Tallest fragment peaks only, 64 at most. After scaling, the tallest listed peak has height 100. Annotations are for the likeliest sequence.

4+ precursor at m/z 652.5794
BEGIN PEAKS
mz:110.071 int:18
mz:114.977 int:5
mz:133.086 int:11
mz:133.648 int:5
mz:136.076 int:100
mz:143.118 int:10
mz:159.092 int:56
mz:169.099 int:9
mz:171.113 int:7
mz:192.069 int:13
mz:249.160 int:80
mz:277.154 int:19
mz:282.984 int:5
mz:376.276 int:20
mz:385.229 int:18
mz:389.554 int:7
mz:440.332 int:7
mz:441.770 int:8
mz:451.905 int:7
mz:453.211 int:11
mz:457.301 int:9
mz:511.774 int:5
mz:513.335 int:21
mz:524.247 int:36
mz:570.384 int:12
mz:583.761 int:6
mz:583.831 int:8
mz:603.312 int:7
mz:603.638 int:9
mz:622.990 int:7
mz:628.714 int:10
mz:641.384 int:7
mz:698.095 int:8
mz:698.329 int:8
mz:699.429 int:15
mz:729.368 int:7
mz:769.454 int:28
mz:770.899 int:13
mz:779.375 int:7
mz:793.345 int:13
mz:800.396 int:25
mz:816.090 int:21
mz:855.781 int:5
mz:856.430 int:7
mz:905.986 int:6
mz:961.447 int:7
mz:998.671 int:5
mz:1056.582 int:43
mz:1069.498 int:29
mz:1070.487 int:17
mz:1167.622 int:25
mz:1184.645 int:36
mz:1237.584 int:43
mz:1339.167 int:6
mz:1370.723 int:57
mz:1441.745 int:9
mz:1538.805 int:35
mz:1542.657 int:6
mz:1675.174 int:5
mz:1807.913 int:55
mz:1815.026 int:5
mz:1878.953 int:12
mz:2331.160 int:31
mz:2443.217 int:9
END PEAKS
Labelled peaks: H immonium (110.071); Y immonium (136.076); int IG-28 (143.118); W immonium (159.092); int AP (169.099); int IG (171.113); a2 (249.160); b2 (277.154); y1 (376.276); y5^2 (385.229); y6^2 (441.770); int SDLH (453.211); y2 (513.335); y14^3 (603.312); y5 (769.454); b7 (800.396); y7 (1056.582); b10 (1069.498); y8-17 (1167.622); y8 (1184.645); b12 (1237.584); y9 (1370.723); y10 (1441.745); y11 (1538.805); y14 (1807.913); y15 (1878.953); y19 (2331.160)
Top candidate: YLSDLHAPGDPAWQC(pam)IGAQHK(tmt)
Assignment confidence: 99%
Could also be: -
Matched intensity: 70%
Backbone bonds with an ion: 12 of 20
Source protein: Exocyst complex component 2 (Exoc2, Q9D4H1)
Protein positions: 359-379
Neutral mass: 2606.288 Da
Order taken from the database: Y1-L2, S3-H6, P8-D10, G17-Q19

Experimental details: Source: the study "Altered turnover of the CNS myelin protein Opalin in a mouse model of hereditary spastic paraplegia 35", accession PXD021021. Taxonomy: Mus musculus. Sample conditions: material: brain myelin; mixed conditions: wild type and FA2H knockout at 6, 13 and 17 months. Enzyme: trypsin. Acquired on LTQ Orbitrap Velos. Where isotope peaks gave a fragment's charge, it was converted to its singly charged m/z.